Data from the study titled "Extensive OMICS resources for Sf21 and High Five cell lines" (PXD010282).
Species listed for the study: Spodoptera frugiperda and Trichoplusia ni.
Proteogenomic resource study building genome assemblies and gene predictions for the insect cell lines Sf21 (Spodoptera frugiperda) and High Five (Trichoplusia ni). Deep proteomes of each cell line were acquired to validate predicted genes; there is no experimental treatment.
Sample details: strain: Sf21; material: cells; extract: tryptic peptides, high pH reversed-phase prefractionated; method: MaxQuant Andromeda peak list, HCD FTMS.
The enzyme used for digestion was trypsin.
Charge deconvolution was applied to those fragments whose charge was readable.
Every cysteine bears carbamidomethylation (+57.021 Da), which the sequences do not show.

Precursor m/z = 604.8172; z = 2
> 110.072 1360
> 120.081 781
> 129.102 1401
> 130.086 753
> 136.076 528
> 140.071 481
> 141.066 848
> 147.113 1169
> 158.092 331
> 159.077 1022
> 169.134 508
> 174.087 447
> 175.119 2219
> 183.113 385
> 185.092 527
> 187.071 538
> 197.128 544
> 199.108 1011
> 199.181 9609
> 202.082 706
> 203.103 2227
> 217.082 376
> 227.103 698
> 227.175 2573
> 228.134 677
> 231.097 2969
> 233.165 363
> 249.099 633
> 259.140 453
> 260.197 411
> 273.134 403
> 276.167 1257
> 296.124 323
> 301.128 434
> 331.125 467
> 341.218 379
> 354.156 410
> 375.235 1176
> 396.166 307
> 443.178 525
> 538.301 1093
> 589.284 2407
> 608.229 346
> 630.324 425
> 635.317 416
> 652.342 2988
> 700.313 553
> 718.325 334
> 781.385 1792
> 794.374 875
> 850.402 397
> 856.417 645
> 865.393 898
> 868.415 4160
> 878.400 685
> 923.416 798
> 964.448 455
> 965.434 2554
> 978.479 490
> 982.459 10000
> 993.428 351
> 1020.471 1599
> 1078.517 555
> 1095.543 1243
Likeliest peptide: LLNSENYVTR, probability 99%
Modifications: none | Calculated mass: 1207.6197 Da | Explained intensity: 60% | Backbone bonds with an ion: 9 of 9 | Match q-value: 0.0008 | From protein: Protein Mo25 (LOC118273722, A0A2H1W183) | Neutral mass: 1207.620 Da
Peak annotations: 136.076 [imm. Y]; 158.092 [y1-17]; 174.087 [internal NS-28]; 175.119 [y1]; 199.181 [a2]; 202.082 [internal NS]; 217.082 [internal SE]; 227.175 [b2]; 228.134 [internal LN]; 259.140 [y2-17]; 276.167 [y2]; 331.125 [internal NSE]; 341.218 [b3]; 375.235 [y3]; 538.301 [y4]; 635.317 [y5-17]; 652.342 [y5]; 781.385 [y6]; 850.402 [y7-18]; 868.415 [y7]; 964.448 [y8-18]; 965.434 [y8-17]; 982.459 [y8]; 1078.517 [y9-17]; 1095.543 [y9]